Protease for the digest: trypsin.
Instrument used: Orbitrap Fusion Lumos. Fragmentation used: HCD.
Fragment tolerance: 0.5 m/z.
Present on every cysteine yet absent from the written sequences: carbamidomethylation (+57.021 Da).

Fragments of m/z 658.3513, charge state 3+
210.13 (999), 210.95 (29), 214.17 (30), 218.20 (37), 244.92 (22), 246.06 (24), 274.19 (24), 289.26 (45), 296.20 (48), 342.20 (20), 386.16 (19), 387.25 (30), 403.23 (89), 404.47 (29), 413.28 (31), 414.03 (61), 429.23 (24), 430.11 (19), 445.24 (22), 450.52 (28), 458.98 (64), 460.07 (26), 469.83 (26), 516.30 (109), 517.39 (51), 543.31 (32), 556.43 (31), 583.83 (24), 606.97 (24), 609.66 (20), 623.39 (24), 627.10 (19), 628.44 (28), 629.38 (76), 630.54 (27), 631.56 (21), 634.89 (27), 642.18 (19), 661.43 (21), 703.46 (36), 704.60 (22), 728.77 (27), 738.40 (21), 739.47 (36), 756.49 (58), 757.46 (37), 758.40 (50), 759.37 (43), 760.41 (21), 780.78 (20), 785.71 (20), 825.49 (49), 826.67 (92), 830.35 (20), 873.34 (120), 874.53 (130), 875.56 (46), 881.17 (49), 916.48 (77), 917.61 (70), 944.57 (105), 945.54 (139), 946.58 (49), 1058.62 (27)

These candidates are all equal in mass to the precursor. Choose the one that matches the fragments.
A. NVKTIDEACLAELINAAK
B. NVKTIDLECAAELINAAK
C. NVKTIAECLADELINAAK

NVKTIAECLADELINAAK, candidate C. Matched b and y ions: 10 for A, 11 for B and 17 for C.

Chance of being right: 99%
Ions assigned:
214.17: b2
218.20: y2
289.26: y3
342.20: b3
403.23: y4
516.30: y5
556.43: b5
629.38: y6
630.54: y6 13C
738.40: b7-H2O
756.49: b7
757.46: b7 13C
758.40: y7
873.34: y8
916.48: b8
944.57: y9